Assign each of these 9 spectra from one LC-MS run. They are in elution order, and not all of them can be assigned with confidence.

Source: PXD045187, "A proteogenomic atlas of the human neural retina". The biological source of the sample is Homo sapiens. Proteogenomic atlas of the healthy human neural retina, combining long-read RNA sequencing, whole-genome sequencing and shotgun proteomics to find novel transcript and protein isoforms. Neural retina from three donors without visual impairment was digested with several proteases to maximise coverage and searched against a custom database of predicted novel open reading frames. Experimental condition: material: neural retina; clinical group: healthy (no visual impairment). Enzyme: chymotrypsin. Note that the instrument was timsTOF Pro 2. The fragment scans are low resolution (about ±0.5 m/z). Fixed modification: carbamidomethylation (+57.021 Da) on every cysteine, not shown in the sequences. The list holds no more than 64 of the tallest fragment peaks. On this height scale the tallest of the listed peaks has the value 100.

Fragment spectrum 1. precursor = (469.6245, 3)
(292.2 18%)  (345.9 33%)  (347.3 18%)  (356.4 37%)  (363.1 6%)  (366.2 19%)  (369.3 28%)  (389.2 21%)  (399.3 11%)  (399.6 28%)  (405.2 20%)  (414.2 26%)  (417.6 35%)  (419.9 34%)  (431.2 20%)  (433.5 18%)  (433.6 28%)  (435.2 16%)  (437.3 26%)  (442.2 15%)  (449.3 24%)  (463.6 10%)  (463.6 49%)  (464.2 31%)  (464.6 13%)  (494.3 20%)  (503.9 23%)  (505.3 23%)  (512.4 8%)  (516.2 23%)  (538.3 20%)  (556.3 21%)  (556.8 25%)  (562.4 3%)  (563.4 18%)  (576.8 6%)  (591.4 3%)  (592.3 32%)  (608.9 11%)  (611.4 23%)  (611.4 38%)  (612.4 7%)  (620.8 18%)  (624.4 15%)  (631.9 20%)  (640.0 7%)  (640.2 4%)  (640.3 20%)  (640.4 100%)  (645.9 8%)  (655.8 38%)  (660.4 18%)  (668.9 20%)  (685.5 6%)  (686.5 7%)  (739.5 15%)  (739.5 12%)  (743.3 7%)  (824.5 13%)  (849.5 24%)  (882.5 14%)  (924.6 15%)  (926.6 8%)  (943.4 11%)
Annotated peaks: no assignments
Potential peptides: unidentified
Measured neutral mass: 1405.852 Da

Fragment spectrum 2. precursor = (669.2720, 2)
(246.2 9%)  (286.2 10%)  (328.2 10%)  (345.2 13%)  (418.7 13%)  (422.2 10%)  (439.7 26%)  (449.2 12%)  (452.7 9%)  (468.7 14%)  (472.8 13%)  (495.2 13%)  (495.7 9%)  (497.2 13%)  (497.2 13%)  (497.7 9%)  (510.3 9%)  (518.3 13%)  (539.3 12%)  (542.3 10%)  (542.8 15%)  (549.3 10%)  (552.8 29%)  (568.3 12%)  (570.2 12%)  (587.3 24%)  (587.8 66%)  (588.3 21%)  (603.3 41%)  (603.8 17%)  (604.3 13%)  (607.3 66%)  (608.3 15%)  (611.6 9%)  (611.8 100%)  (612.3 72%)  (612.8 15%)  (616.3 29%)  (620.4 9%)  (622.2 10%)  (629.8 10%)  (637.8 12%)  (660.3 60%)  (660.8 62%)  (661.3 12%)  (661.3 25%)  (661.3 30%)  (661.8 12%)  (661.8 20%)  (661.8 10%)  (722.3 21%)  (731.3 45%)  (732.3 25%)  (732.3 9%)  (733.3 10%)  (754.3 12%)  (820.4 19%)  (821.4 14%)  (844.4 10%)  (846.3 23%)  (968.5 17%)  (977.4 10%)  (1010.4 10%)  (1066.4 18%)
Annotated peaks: y2 +YY 345.2, y4 +RD 616.3, y5 +D 731.3, y6 +D 846.3, y8 +GY 1066.4, y9^2+ +R 611.8, b5 607.3, b6 +D 722.3, parent-18^2+ 660.3, b5 iso1 608.3, y5 iso1 732.3
Potential peptides:
#1 DRGYDDRDYY - confident, 99%
PTMs: none | Precursor mass error: -1.9 ppm | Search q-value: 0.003 | Source protein: Transformer-2 protein homolog beta (TRA2B, P62995) | Measured neutral mass: 1336.529 Da | Order taken from the database: G3-Y4, R7-D8

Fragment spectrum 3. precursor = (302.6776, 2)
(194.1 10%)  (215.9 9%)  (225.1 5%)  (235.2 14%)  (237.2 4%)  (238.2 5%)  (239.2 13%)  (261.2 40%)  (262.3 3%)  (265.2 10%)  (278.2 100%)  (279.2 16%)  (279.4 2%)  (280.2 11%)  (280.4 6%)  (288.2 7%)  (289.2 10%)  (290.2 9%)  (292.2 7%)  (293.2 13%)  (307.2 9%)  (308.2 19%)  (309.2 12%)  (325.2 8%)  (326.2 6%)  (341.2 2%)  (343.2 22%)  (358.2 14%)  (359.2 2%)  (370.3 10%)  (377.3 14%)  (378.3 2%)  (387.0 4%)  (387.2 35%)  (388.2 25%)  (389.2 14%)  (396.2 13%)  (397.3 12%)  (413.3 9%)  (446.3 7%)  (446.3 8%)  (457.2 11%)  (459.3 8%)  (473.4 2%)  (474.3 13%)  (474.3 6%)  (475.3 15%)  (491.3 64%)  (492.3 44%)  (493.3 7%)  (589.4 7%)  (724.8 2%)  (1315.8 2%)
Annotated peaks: no assignments
Potential peptides: no confident match
Measured neutral mass: 603.341 Da

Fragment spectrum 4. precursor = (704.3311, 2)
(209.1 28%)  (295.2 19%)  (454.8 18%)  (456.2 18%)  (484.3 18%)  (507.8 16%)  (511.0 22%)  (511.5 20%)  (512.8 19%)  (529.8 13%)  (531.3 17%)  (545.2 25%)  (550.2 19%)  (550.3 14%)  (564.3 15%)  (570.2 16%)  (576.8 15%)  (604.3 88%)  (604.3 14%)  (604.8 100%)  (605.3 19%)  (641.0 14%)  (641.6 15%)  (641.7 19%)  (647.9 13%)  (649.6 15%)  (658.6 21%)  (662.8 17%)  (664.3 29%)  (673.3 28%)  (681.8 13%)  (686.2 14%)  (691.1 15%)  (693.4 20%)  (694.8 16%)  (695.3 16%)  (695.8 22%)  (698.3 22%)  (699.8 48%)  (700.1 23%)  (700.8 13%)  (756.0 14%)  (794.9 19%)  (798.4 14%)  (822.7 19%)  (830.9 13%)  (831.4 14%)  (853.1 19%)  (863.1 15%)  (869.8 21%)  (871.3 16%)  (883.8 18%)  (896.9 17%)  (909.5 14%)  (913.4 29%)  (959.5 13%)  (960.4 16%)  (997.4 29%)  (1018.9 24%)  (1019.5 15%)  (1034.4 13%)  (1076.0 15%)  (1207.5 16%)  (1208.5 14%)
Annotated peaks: no assignments
Potential peptides: no reliable match
Measured neutral mass: 1406.648 Da

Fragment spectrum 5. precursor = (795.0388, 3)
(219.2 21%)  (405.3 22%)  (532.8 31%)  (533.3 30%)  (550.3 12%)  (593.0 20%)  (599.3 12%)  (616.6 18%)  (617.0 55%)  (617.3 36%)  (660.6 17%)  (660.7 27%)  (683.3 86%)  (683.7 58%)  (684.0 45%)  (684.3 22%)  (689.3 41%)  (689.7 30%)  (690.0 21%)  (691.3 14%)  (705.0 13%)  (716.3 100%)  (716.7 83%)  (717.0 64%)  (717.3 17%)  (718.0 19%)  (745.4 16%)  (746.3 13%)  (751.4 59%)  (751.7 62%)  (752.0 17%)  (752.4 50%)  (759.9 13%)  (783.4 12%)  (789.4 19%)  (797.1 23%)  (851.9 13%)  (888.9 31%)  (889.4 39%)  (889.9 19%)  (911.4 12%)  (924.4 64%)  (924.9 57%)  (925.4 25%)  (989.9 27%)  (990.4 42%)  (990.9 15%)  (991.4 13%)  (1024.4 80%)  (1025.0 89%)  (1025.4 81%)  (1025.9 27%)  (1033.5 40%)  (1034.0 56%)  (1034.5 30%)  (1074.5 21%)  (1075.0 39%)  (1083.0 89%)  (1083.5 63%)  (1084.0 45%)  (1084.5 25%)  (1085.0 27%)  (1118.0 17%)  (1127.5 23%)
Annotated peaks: y2 +SL 219.2, y4 +SV 405.3, y20^2+ 1127.5, b9^2+ 532.8, b13^2+ 759.9, b15^2+ +EE 889.4, b16^2+ +A 924.4, b16^3+ 617.0, b17^2+ +M 990.4, b18^2+ +S 1034.0, b19^2+ +V 1083.0, parent-18^3+ 789.4
Potential peptides:
#1 ESIKHEPENPPPYEEAMSVSL - probable, 90%
PTMs: none | Precursor mass error: -4.3 ppm | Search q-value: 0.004 | Source protein: Reticulon-4 (RTN4, Q9NQC3) | Measured neutral mass: 2382.095 Da | Order taken from the database: S2-N9, P10-Y13, S20-L21

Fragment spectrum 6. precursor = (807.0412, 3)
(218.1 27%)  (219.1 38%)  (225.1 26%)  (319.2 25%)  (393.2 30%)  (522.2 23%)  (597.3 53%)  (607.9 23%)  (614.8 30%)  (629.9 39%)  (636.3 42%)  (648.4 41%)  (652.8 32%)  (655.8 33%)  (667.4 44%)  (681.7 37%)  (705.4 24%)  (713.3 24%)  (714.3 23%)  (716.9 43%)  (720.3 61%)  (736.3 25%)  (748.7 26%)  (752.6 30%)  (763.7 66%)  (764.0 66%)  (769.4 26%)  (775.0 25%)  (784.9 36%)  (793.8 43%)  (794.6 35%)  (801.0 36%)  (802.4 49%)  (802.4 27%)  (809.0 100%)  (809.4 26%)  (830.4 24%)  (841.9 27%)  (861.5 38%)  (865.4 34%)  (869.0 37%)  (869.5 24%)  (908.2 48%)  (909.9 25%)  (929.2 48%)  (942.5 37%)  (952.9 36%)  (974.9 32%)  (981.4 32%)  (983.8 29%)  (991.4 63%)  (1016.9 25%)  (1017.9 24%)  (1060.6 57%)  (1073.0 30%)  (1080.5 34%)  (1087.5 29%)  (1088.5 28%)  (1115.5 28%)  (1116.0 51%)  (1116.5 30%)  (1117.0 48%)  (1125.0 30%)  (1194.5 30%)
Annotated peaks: no assignments
Potential peptides: no confident match
Measured neutral mass: 2418.102 Da

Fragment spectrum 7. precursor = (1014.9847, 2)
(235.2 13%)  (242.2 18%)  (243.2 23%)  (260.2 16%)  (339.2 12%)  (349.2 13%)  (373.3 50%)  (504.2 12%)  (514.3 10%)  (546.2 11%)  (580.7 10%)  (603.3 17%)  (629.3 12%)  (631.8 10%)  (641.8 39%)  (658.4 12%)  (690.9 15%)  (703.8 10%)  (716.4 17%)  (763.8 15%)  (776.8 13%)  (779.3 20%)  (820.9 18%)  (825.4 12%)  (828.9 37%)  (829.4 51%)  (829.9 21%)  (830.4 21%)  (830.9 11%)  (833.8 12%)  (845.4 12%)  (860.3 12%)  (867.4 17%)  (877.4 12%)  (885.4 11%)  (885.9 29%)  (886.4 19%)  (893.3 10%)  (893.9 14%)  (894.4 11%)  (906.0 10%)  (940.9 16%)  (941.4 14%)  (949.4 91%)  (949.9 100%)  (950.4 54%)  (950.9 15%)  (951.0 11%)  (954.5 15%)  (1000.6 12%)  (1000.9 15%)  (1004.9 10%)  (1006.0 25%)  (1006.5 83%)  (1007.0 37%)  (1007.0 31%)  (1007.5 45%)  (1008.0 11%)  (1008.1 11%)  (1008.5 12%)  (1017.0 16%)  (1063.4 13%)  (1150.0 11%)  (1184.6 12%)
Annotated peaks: y2 +QL 260.2, y3 +I 373.3, y6 +GEV 658.4, y10 1184.6, b5 504.2, b6 +V 603.3, b7 +I 716.4, b8 +E 845.4, b15^2+ 828.9, b17^2+ +IQ 949.4, y2-18 242.2, y2-17 243.2, parent-18^2+ 1006.5, parent-17^2+ 1007.0
Potential peptides:
#1 ACNGTVIEHPEYGEVIQL - confident, 99%
PTMs: only the fixed ones | Precursor mass error: -3.6 ppm | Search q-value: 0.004 | Measured neutral mass: 2027.955 Da | Order taken from the database: A1-T5, H9-Y12, G13-V15

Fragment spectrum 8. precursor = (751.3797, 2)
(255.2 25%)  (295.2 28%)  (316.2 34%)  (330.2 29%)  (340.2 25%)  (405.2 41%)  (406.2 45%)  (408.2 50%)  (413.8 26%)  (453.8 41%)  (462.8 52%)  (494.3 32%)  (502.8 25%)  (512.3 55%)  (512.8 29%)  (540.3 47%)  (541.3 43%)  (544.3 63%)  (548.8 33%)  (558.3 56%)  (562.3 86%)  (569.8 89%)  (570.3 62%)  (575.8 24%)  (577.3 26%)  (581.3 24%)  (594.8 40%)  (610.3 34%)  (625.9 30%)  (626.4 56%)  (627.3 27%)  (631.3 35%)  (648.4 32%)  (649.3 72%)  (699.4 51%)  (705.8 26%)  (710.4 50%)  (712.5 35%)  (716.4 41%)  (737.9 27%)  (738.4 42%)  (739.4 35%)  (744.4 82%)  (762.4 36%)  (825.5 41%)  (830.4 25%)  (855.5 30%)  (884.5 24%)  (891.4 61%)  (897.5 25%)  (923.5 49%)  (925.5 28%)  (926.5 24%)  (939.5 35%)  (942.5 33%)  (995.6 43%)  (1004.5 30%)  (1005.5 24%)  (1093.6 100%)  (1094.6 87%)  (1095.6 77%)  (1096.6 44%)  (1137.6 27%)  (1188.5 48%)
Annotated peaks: no assignments
Potential peptides: not identified
Measured neutral mass: 1500.745 Da

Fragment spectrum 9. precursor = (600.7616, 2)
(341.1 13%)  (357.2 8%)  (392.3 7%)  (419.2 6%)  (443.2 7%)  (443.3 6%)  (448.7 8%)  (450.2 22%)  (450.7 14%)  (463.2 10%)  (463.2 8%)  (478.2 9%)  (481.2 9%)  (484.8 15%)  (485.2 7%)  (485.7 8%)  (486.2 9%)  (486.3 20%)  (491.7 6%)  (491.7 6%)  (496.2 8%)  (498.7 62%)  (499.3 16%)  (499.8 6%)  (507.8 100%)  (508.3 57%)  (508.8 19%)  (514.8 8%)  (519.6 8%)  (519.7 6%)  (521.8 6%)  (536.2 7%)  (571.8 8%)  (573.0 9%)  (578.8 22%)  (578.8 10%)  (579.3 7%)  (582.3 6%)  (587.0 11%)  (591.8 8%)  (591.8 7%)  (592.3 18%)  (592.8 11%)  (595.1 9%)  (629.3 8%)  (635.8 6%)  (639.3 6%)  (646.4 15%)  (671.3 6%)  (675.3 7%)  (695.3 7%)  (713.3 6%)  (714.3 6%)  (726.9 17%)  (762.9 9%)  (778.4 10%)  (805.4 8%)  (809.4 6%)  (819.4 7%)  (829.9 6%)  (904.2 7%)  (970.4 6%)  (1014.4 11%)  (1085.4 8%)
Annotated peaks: no assignments
Potential peptides: no reliable match
Measured neutral mass: 1199.509 Da